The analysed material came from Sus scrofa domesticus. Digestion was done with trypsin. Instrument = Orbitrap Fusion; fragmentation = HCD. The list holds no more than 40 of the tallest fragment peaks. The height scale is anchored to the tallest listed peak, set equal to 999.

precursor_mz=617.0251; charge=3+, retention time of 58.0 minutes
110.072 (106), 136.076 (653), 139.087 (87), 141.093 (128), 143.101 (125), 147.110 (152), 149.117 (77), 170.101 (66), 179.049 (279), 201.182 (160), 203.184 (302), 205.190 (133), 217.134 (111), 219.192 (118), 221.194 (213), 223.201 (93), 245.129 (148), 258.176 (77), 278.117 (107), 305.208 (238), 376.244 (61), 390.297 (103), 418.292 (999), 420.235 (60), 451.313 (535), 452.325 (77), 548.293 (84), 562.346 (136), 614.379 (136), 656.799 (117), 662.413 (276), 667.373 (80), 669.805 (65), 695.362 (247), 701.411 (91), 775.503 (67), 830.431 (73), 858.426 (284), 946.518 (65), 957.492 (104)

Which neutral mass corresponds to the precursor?
The expression (m/z − 1.00728) × 3 evaluates to 1848.053 Da.

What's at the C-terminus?
K (lysine).

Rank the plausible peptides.
[iTRAQ8plex]-IPFLQSGTSYK[iTRAQ8plex], probability 99%

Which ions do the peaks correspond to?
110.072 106 ?
136.076 653 Imm-Y
139.087 87 ?
141.093 128 ?
143.101 125 ?
147.110 152 ?
149.117 77 ?
170.101 66 ?
179.049 279 ?
201.182 160 ?
203.184 302 ?
205.190 133 ?
217.134 111 internal PF-CO
219.192 118 ?
221.194 213 ?
223.201 93 ?
245.129 148 internal PF
258.176 77 ?
278.117 107 ?
305.208 238 ?
376.244 61 ?
390.297 103 a1
418.292 999 b1
420.235 60 ?
451.313 535 y1
452.325 77 ?
548.293 84 ?
562.346 136 ?
614.379 136 y2
656.799 117 ?
662.413 276 b3
667.373 80 ?
669.805 65 ?
695.362 247 ?
701.411 91 y3
775.503 67 b4
830.431 73 ?
858.426 284 ?
946.518 65 y6
957.492 104 ?

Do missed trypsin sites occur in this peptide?
It has none.

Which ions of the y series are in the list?
y1, y2, y3 and y6.

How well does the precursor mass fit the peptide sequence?
The calculated m/z is 617.0275, so the error is -3.9 ppm.